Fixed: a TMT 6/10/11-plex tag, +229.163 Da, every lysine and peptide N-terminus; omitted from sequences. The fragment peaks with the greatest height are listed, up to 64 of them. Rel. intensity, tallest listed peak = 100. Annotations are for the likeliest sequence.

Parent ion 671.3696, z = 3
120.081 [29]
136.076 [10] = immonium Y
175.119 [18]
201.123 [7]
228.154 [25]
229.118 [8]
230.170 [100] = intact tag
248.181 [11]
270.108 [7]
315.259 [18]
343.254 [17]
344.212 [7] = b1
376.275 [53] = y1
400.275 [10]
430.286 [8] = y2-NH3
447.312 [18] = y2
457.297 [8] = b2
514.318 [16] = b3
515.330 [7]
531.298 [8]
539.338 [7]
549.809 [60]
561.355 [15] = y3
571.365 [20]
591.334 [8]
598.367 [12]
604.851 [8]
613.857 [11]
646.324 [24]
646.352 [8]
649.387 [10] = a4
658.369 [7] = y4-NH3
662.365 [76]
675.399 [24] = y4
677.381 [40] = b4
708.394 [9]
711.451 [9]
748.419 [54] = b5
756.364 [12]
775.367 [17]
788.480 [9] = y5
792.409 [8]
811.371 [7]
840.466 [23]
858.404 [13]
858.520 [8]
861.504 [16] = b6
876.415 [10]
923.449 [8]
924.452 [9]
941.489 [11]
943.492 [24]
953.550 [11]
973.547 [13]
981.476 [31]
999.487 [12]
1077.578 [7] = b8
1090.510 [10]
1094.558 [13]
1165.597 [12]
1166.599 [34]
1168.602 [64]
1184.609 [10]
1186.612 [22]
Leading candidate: NLGYAISEM[Oxidation]INNAK
Estimated probability: 99%
Modifications: oxidation on M9
Formula: C82[13C]8H148N20[15N]2O27S
Cleavages seen: 12 of 13
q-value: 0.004
Order taken from the database: S7-E8

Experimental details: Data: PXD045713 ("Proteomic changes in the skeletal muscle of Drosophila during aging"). The sample was sourced from Drosophila melanogaster. Sample details: run type: fraction series; strain: w1118; material: thorax (skeletal muscle), male; mixed conditions: age 1 week and 8 weeks; fraction: 14. The digesting enzyme was trypsin. MS instrument: Orbitrap Fusion | fragmentation: HCD.